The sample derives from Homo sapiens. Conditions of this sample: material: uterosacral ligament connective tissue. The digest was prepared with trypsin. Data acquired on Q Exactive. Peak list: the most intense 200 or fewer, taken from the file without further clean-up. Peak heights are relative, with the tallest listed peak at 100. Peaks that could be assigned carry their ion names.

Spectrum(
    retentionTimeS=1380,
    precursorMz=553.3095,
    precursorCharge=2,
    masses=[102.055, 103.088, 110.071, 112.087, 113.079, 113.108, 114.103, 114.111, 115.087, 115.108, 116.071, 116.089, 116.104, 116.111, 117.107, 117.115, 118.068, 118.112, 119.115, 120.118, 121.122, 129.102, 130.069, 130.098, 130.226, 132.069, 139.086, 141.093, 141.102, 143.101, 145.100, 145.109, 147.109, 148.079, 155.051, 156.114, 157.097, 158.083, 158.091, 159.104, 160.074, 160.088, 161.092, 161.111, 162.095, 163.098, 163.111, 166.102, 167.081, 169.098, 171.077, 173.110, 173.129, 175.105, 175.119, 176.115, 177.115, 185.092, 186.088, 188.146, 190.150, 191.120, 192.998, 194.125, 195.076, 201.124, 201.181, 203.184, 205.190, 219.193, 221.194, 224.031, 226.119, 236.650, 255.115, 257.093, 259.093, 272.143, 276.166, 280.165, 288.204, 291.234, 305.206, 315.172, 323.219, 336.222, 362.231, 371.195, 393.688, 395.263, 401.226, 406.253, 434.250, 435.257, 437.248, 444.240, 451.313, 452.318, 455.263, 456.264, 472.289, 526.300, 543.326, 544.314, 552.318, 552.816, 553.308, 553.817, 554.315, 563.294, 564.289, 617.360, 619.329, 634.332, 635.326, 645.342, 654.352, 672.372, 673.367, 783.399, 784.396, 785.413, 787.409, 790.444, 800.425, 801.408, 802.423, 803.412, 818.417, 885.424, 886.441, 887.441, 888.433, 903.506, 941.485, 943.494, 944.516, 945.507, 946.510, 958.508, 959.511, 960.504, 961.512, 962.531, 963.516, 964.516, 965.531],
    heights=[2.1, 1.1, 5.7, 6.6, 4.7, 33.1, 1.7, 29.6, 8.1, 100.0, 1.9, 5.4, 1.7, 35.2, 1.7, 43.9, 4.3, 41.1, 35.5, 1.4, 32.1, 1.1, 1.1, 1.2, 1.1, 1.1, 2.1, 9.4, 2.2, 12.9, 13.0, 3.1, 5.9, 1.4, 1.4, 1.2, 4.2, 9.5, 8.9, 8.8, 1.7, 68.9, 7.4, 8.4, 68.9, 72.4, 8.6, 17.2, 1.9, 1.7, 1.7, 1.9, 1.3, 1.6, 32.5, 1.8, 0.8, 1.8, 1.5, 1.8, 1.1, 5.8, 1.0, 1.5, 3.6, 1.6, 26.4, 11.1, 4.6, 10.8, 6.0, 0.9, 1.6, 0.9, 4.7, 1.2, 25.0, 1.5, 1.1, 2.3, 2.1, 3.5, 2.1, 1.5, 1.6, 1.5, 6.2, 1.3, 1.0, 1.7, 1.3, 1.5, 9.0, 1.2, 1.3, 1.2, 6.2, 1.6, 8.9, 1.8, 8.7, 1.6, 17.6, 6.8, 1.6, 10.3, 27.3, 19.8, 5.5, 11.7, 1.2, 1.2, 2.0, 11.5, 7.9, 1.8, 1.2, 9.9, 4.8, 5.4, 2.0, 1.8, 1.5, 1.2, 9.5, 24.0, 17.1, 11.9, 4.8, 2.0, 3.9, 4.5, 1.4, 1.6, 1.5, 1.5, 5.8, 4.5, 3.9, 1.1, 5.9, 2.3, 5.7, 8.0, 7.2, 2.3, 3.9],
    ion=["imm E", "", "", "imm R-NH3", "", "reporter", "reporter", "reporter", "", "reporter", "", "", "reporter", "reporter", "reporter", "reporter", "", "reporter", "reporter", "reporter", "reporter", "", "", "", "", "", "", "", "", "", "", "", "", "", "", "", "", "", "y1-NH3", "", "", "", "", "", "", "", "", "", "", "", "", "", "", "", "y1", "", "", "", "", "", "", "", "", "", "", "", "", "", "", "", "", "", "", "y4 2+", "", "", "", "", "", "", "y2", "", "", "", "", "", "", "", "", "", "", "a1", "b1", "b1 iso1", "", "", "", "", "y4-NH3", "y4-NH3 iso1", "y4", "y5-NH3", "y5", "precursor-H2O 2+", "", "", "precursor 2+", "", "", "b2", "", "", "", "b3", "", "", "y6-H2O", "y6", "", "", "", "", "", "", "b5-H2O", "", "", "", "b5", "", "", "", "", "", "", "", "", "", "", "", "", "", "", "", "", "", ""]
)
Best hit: (itraq8)-EEAPSLR [probable, 90%]
Molecular formula: C40[13C]7H80N13[15N]O16
Precursor mass error: -3.4 ppm
Share of listed intensity explained: 43%
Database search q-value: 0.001
From protein: Fibrinogen beta chain (FGB, P02675)
Location: 54-60
Taxon: Homo sapiens
Neutral mass: 1104.604 Da